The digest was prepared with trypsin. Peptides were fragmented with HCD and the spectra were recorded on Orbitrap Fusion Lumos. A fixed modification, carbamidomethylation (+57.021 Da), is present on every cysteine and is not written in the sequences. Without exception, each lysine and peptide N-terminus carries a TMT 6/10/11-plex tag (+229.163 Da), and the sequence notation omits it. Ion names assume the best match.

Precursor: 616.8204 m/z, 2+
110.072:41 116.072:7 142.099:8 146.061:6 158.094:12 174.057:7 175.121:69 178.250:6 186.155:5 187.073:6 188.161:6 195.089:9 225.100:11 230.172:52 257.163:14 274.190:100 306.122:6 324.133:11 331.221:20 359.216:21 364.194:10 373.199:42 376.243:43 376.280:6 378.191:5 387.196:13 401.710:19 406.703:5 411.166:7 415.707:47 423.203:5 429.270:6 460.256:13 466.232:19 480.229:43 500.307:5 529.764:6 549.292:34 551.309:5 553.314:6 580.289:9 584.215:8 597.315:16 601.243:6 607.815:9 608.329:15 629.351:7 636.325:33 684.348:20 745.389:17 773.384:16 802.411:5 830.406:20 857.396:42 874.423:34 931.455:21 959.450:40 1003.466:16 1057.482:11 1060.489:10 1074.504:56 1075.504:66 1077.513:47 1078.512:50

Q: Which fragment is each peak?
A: y1+ at 175.12, y2+ at 274.19, y4+ at 460.26, y5+ at 597.32, y6+ at 684.35, y7+ at 874.42, b1+ at 359.22, b2+ at 549.29, b3+ at 636.33, b4+ at 773.38, b4++ at 387.20, b5+ at 830.41, b5++ at 415.71, b6+ at 959.45, b6++ at 480.23, b7++ at 529.76, y1-NH3+ at 158.09, y2-NH3+ at 257.16, y5-NH3+ at 580.29, y7-NH3+ at 857.40, b4-H2O++ at 378.19, b5-H2O++ at 406.70, a1+ at 331.22, a3+ at 608.33, a4+ at 745.39, a5+ at 802.41, a6+ at 931.46, precursor-H2O++ at 607.82, GE internal at 187.07, HG internal at 195.09, SH internal at 225.10, HGE-H2O internal at 306.12, HGE internal at 324.13, SHGE internal at 411.17, HGEV internal at 423.20, imm(H) at 110.07, cleaved tag at 230.17

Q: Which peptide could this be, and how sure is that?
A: EW(+3.99)SHGEVR (confidence 0.90)

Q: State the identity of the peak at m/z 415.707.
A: The signal at m/z 415.707 corresponds to b5++, namely the first 5 residues (EWSHG), charge 2+.

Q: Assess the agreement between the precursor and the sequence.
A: The theoretical value, m/z 616.8147, yields a relative error of +9.2 ppm.

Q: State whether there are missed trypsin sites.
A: It has none.

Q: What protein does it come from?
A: DNA-directed RNA polymerase subunit beta' (rpoC, Q250N9), residues 28 to 35.